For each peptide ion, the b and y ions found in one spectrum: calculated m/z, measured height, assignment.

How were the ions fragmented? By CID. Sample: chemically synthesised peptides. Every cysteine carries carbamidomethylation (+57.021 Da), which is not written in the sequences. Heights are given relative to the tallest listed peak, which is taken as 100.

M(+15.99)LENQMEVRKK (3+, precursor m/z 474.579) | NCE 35
147.113 1 y1
216.158 2 y3²⁺
261.127 9 b2
265.692 2 y4²⁺
275.208 1 y2
330.214 2 y5²⁺
390.169 5 b3
395.734 3 y6²⁺
431.309 1 y3
459.763 5 y7²⁺
504.212 1 b4
516.785 23 y8²⁺
530.377 2 y4
574.265 4 b9²⁺
581.306 100 y9²⁺
632.271 2 b5
637.848 21 y10²⁺
638.313 16 b10²⁺
659.420 3 y5
763.311 1 b6
790.460 1 y6
892.354 1 b7
918.519 1 y7
991.422 1 b8
1147.523 1 b9
1161.604 1 y9

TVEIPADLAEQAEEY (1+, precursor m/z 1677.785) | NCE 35
511.203 1 y4
540.303 1 b5
611.340 1 b6
639.262 2 y5
726.367 5 b7
768.305 2 y6
839.342 10 y7
839.451 10 b8
910.488 8 b9
952.426 7 y8
1039.531 16 b10
1067.453 2 y9
1138.490 2 y10
1167.589 35 b11
1235.543 100 y11
1238.626 31 b12
1348.627 22 y12
1367.669 29 b13
1477.669 11 y13
1496.712 66 b14
1576.738 1 y14

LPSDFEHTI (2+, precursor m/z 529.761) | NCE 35
211.144 7 b2
233.150 4 y2
250.129 1 y4²⁺
298.176 2 b3
370.208 14 y3
381.177 6 y6²⁺
413.203 10 b4
413.690 10 b7²⁺
424.693 3 y7²⁺
464.214 59 b8²⁺
473.219 100 y8²⁺
499.251 5 y4
560.271 1 b5
646.320 6 y5
689.314 2 b6
761.346 3 y6
826.373 8 b7
848.378 18 y7
927.421 4 b8
945.431 7 y8

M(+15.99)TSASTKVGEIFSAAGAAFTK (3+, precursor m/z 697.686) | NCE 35
248.160 5 y2
249.090 7 b2
333.184 1 y7²⁺
336.122 1 b3
362.171 1 b7²⁺
368.703 1 y8²⁺
395.229 23 y3
407.159 2 b4
412.219 2 y9²⁺
440.216 1 b9²⁺
466.266 15 y4
485.753 9 y10²⁺
494.192 3 b5
504.737 5 b10²⁺
537.303 18 y5
561.279 20 b11²⁺
594.325 100 y6
595.239 22 b6
606.817 1 y12²⁺
634.813 30 b12²⁺
635.327 30 y13²⁺
665.362 68 y7
678.329 26 b13²⁺
684.862 3 y14²⁺
713.848 9 b14²⁺
723.334 3 b7
736.399 28 y8
748.909 3 y15²⁺
749.366 58 b15²⁺
777.877 10 b16²⁺
799.433 5 y16²⁺
813.396 17 b17²⁺
822.403 4 b8
823.431 51 y9
842.949 11 y17²⁺
848.914 34 b18²⁺
878.467 18 y18²⁺
879.424 4 b9
921.983 45 y19²⁺
922.448 45 b19²⁺
970.499 30 y10
972.972 20 b20²⁺
1008.467 7 b10
1083.583 2 y11
1121.551 9 b11
1212.626 1 y12
1268.619 2 b12
1269.647 1 y13
1426.688 1 b14

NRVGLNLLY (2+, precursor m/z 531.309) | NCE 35
182.081 12 y1
214.124 1 b4²⁺
271.151 3 b2
295.165 9 y2
327.688 1 b6²⁺
370.220 5 b3
384.230 19 b7²⁺
408.249 1 y3
427.241 39 b4
440.772 100 b8²⁺
474.287 1 y8²⁺
522.292 12 y4
540.325 6 b5
635.376 1 y5
654.368 3 b6
692.398 1 y6
767.452 25 b7
791.466 4 y7
880.536 35 b8

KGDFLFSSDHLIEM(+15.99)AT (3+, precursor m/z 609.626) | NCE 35
186.124 1 b2
191.103 1 y2
281.155 1 b5²⁺
301.151 2 b3
338.138 1 y3
354.689 1 b6²⁺
398.205 1 b7²⁺
448.219 1 b4
467.181 4 y4
473.221 1 y8²⁺
499.235 1 b9²⁺
560.253 1 y10²⁺
561.303 30 b5
567.764 10 b10²⁺
580.265 2 y5
624.306 18 b11²⁺
633.787 1 y11²⁺
680.848 33 b12²⁺
690.329 1 y12²⁺
693.349 1 y6
708.372 20 b6
745.370 28 b13²⁺
763.863 3 y13²⁺
795.404 1 b7
818.887 72 b14²⁺
821.377 2 y14²⁺
854.406 100 b15²⁺
882.436 1 b8
945.435 1 y8
997.463 5 b9
1032.467 1 y9
1119.499 1 y10
1134.521 1 b10
1247.605 1 b11
1379.651 1 y12

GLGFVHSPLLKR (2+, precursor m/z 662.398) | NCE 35
228.134 3 b3
303.214 4 y2
306.169 1 b6²⁺
357.237 2 y6²⁺
375.203 9 b4
398.211 2 b8²⁺
416.298 11 y3
425.767 15 y7²⁺
474.271 10 b5
475.301 15 y8²⁺
511.295 2 b10²⁺
529.382 4 y4
548.835 11 y9²⁺
575.343 8 b11²⁺
577.346 41 y10²⁺
611.330 42 b6
626.435 58 y5
633.888 21 y11²⁺
698.362 24 b7
713.467 75 y6
795.415 2 b8
850.526 100 y7
908.499 4 b9
949.594 25 y8
1021.583 7 b10
1096.663 1 y9
1149.678 14 b11
1153.684 3 y10

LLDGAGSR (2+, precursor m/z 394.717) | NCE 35
175.119 1 y1
224.119 1 y5²⁺
227.175 31 b2
262.151 1 y2
281.633 1 y6²⁺
319.172 9 y3
338.175 1 y7²⁺
342.202 9 b3
390.210 1 y4
399.224 1 b4
447.231 11 y5
470.261 5 b5
527.282 1 b6
562.258 100 y6
614.314 1 b7
675.342 5 y7